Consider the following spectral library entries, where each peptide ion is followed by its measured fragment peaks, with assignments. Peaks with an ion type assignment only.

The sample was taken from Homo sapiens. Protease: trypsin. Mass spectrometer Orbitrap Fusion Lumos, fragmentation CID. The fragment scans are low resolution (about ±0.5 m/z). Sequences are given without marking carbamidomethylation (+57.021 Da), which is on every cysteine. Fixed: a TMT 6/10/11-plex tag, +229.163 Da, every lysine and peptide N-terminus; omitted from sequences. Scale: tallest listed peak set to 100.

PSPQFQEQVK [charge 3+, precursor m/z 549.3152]
* 302.28|2 = y3(2+)
* 358.33|2 = y1-H2O
* 366.87|4 = y4(2+)
* 376.34|72 = y1
* 377.28|5 = y1 M+1
* 386.27|3 = a2
* 393.80|8 = b5(2+)
* 414.36|6 = b2
* 430.86|2 = y5(2+)
* 457.84|9 = b6(2+)
* 475.44|24 = y2
* 476.48|1 = y2 M+1
* 504.43|4 = y6(2+)
* 522.39|35 = b7(2+)
* 586.44|25 = b8(2+) or y3-NH3
* 603.51|14 = y3
* 604.46|2 = y3 M+1
* 635.98|100 = b9(2+)
* 639.42|15 = b4
* 640.38|1 = b4 M+1
* 715.49|2 = y4-NH3
* 732.53|9 = y4
* 786.52|9 = b5
* 914.58|11 = b6
* 915.58|2 = b6 M+1
* 1043.64|3 = b7
Estimated probability: 0.99

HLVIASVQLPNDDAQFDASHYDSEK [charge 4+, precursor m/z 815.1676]
* 346.80|6 = b4(2+)
* 382.35|8 = b5(2+)
* 416.94|43 = b6-H2O(2+)
* 425.95|5 = b6(2+)
* 466.51|36 = b7-H2O(2+)
* 480.36|5 = b2
* 539.60|73 = b8(2+)
* 579.44|14 = b3
* 580.49|4 = b3 M+1
* 596.11|91 = b9(2+)
* 690.29|62 = y16(3+)
* 692.51|9 = b4
* 693.58|4 = b4 M+1
* 728.01|28 = y17(3+)
* 763.59|7 = b5
* 850.70|4 = b6
* 851.62|3 = b6 M+1
* 871.65|5 = y13(2+)
* 931.62|5 = b7-H2O
* 932.65|3 = b7-H2O M+1
* 949.57|5 = b7
* 1034.48|100 = y16(2+)
* 1077.83|7 = b8
* 1078.72|4 = b8 M+1
* 1091.37|41 = y17(2+)
* 1155.46|32 = y18(2+)
* 1190.81|12 = b9
* 1191.83|8 = b9 M+1
Estimated probability: 0.99